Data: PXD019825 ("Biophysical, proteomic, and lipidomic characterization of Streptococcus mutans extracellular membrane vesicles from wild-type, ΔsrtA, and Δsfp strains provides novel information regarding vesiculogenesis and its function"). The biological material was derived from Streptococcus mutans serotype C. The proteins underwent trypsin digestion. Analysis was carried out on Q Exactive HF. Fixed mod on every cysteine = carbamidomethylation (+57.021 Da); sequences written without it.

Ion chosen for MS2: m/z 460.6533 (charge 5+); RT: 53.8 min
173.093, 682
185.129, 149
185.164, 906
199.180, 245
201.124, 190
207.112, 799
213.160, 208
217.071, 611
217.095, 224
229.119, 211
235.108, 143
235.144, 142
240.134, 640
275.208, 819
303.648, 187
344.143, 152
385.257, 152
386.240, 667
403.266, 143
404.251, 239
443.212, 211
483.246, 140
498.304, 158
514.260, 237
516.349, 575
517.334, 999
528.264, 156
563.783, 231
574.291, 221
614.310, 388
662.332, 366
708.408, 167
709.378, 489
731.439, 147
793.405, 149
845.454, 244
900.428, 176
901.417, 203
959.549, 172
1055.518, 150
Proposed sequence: TAADNKNIHYVIIDDVIQ[Deamidated]KK
Probability correct: 70%
Also possible: TAADNKNIHYVIIDDVIQKK via the M+1 peak, 10%
A deamidated peptide is hard to tell from a heavier isotope of the unmodified one.
Neutral mass: 2298.230 Da
What each peak is, taking the likeliest candidate:
173.09 b2
275.21 y2
344.14 int. IDD
386.24 y3-H2O
404.25 y3
443.21 int. IDDV
483.25 b9++
517.33 y4
614.31 b11++
662.33 b12-NH3++
731.44 y6
959.55 y8